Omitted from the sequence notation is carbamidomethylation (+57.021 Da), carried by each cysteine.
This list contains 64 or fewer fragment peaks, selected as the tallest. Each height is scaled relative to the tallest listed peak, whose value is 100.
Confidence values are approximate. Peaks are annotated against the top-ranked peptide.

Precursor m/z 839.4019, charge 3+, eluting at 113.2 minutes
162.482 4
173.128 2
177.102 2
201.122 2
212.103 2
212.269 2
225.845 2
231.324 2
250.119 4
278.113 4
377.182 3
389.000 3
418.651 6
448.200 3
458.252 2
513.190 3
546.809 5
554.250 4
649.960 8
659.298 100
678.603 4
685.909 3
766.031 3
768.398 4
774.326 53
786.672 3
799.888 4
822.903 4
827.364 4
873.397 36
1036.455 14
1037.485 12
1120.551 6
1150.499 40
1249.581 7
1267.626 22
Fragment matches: y4 at 448.20 | y6 +PN at 659.30 | y7 +D at 774.33 | y8 +V at 873.40 | y9 +Y at 1036.46 | y10 +N at 1150.50 | y11 +V at 1249.58 | b11 at 1120.55 | b12 +F at 1267.63 | internal SL-CO at 173.13 | internal SL at 201.12 | internal PN at 212.10 | internal NY-CO at 250.12 | internal NY at 278.11 | internal VNY at 377.18 | internal PNDAD at 513.19
Sequence: DKITGQSLGYGFVNYVDPNDADK
Certainty: 0.90
Modified residues: none
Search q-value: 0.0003
Observed mass: 2515.184 Da
Order not shown by the fragments: D1-G11, P18-N19, D20-K23

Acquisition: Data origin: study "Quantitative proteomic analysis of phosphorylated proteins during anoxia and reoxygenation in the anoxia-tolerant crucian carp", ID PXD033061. The sample is from Carassius carassius. Recorded for this sample: material: brain; extract: phosphopeptides (TiO2 enrichment). Enzymatic digestion was performed using trypsin. Tandem mass spectra were obtained on Q Exactive.